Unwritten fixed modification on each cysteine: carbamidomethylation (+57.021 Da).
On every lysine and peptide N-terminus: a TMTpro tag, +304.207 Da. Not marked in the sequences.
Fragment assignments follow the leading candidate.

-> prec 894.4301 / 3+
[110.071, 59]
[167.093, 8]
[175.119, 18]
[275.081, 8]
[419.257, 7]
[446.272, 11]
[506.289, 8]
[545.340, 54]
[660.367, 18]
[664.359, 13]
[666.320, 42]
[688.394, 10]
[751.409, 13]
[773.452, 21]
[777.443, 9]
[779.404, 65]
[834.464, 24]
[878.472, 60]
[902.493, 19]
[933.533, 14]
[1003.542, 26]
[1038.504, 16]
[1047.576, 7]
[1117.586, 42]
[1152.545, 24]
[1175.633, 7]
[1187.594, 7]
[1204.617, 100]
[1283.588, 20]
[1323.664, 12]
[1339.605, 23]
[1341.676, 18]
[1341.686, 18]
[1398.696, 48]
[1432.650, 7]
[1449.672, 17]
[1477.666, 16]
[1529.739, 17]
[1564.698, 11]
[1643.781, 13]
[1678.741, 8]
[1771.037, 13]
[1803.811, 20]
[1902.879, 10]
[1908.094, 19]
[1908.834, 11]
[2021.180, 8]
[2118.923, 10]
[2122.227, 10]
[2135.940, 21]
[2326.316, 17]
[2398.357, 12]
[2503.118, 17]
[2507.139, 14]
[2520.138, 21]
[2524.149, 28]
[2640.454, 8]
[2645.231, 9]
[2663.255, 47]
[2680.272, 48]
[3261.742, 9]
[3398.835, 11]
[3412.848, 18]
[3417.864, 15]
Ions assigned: 110.071: immonium H | 175.119: y1 | 275.081: internal-CN | 419.257: b1 | 446.272: y4 | 506.289: b2 | 545.340: y5 | 660.367: y6 | 666.320: b3 | 751.409: a4 | 773.452: y7 | 779.404: b4 | 878.472: b5 | 902.493: y8 | 1003.542: y9 | 1038.504: b6 | 1117.586: y10 | 1152.545: b7 | 1187.594: y11-NH3 | 1204.617: y11 | 1283.588: b8 | 1323.664: y12-H2O | 1341.676: y12 | 1398.696: y13 | 1449.672: a10 | 1477.666: b10 | 1529.739: y14 | 1564.698: b11 | 1643.781: y15 | 1678.741: b12 | 1803.811: y16 | 1902.879: y17 | 1908.834: b14 | 2118.923: b16-H2O
Interpretation: NSCIVCNMGHSNTEIDVASLR [near certain]
Molecular formula: C102[13C]7H182N32[15N]2O38S3
Error: -0.3 ppm
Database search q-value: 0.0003
Order not shown by the fragments: A18-L20

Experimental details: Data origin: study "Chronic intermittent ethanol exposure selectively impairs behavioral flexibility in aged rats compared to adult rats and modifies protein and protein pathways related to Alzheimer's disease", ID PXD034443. Taxon: Rattus norvegicus. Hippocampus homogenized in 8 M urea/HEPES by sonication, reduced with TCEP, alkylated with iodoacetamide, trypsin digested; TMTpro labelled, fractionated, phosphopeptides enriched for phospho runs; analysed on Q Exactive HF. The peptides come from proteins digested with trypsin. Spectra from Q Exactive HF.